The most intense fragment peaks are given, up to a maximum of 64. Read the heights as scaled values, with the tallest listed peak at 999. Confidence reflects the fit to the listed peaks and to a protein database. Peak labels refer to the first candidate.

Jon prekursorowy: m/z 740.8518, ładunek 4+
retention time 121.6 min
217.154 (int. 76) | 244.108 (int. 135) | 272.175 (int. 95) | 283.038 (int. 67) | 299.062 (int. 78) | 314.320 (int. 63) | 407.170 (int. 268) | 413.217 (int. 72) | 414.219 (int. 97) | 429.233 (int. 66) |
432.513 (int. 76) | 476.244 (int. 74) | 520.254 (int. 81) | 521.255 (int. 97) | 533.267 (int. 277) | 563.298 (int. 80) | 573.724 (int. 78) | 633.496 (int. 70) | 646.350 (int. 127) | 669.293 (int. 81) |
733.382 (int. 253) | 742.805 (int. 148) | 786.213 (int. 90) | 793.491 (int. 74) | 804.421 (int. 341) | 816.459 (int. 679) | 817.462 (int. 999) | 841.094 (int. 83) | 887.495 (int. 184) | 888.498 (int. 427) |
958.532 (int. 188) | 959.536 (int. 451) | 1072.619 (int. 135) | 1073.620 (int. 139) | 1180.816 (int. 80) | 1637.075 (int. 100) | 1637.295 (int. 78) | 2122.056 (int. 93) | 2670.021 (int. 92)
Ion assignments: 476.244 [y(4)] | 533.267 [y(5)] | 646.350 [y(6)] | 733.382 [y(7)] | 804.421 [y(8)] | 742.805 [b(13)²⁺]
Leading candidate: ASEEAFSEHMDHIILFNNAASLGDVSR (0.60)
Observed mass: 2959.378 Da
Looks chimeric with: YGWLAAPPAFVSAK/2 at m/z 739.40, with 407.170 [b(3)] | 520.254 [b(4)] | 816.459 [y(8)] | 887.495 [y(9)] | 958.532 [y(10)]

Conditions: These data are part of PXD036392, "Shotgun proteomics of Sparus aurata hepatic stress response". Sample from Sparus aurata. The protease here was trypsin. Instrument used: Q Exactive.